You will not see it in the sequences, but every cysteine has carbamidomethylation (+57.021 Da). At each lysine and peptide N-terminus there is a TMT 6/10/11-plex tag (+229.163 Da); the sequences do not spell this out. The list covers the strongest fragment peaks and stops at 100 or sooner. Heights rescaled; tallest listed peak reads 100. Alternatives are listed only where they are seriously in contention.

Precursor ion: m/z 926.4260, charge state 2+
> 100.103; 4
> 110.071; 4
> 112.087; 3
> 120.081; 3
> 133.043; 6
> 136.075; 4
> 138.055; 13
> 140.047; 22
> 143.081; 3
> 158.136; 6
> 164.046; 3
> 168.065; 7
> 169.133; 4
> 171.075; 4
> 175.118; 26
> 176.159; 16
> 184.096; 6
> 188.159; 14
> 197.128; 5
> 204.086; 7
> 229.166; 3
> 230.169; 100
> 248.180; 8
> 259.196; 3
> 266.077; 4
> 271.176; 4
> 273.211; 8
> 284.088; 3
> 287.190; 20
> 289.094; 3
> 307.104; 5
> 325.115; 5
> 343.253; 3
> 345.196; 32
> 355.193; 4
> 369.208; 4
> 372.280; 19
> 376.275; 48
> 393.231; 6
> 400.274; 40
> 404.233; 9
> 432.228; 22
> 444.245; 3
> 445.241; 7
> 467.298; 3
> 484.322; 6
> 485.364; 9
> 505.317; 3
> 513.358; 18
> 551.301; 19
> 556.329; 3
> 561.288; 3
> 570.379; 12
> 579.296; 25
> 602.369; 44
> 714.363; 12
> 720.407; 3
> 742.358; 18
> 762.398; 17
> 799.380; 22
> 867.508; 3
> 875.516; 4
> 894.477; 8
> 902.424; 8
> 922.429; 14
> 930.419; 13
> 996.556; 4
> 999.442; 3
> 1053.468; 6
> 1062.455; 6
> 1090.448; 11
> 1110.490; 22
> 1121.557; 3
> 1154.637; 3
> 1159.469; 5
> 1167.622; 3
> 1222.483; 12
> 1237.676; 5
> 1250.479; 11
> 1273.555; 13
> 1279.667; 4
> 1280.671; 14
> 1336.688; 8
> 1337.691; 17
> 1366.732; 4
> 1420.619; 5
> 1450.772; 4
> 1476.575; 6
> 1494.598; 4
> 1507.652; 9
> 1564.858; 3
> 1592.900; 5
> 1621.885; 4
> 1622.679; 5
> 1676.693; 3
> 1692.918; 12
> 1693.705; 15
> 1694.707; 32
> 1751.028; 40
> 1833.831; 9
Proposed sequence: DSFYGMCCPEK [0.99]
Modified residues: only the fixed ones
Calculated monoisotopic mass: 1850.8407 Da
Backbone bonds with an ion: 10 of 10
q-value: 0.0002
Protein match: EGF-like domain-containing protein (NEMVEDRAFT_v1g213913, A7SKZ9)
Residues: 291-301
Fragment ions: y1 +K at 376.275 | y2 +E at 505.317 | y3 +P at 602.369 | y4 +C at 762.398 | y5 +C at 922.429 | y6 +M at 1053.468 | y7 +G at 1110.490 | y8 +Y at 1273.555 | y9 +F at 1420.619 | y10 +S at 1507.652 | b1 +D at 345.196 | b2 +S at 432.228 | b3 +F at 579.296 | b4 +Y at 742.358 | b5 +G at 799.380 | b6 +M at 930.419 | b7 +C at 1090.448 | b8 +C at 1250.479 | b10 +PE at 1476.575 | b3-H2O at 561.288 | a2 at 404.233 | a3 at 551.301 | a4 at 714.363 | a6 at 902.424 | a7 at 1062.455 | a8 at 1222.483 | immonium F at 120.081 | immonium C(cam) at 133.043 | immonium Y at 136.075 | tag ion at 230.169

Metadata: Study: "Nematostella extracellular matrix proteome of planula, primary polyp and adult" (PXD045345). The sample is from Nematostella vectensis. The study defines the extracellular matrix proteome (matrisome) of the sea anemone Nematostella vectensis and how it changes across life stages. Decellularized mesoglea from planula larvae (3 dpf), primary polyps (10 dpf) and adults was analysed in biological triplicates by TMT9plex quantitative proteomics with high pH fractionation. Sample details: material: decellularized mesoglea (extracellular matrix). The protease here was trypsin. MS/MS acquired on Q Exactive.